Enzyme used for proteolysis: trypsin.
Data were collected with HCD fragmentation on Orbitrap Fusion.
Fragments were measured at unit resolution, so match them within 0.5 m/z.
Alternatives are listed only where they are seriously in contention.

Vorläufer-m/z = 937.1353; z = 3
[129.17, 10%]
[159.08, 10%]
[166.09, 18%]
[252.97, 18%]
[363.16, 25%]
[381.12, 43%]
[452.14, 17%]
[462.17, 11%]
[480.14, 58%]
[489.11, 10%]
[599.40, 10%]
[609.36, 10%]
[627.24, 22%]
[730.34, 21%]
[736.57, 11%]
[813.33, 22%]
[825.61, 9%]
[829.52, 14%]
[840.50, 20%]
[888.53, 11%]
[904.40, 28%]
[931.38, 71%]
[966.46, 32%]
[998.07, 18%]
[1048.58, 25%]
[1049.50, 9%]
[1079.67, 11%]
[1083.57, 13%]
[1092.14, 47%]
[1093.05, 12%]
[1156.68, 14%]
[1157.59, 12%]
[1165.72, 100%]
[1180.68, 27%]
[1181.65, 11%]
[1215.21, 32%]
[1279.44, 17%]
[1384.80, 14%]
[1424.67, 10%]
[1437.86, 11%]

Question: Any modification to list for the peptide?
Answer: Yes, formylation on the N-terminus.

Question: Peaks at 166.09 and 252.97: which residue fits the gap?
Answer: Spacing 86.88 -> serine (S), residue mass 87.03.

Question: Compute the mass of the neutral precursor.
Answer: 2808.384 Da, calculated as (m/z − 1.00728) × 3.

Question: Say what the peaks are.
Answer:
y4: 489.11
y6 +LQ: 730.34
y7 +V: 829.52
y8 +H: 966.46
y9 +I: 1079.67
y13: 1437.86
y15 2+ +NQ: 840.50
y18 2+ +AED: 998.07
y19 2+ +T: 1048.58
y20 2+ +S: 1092.14
y21 2+ +F: 1165.72
y22 2+ +V: 1215.21
y23 2+ +Q: 1279.44
b1 +(+27.99)-H: 166.09
b2 +S: 252.97
b3 +Q: 381.12
b4 +V: 480.14
b5 +F: 627.24
b24 3+: 888.53
y21-H2O 2+: 1156.68
b3-H2O: 363.16
b4-H2O: 462.17
a4: 452.14
y10 or b22-H2O 2+: 1180.68
precursor-H2O 3+: 931.38

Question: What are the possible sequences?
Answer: (+27.99)-HSQVFSTAEDNQSAVTIHVLQGERK
Probability: 0.90

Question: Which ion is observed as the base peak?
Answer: At m/z 1165.72: y21 2+, corresponding to the last 21 residues (FSTAEDNQSAVTIHVLQGERK), charge 2+.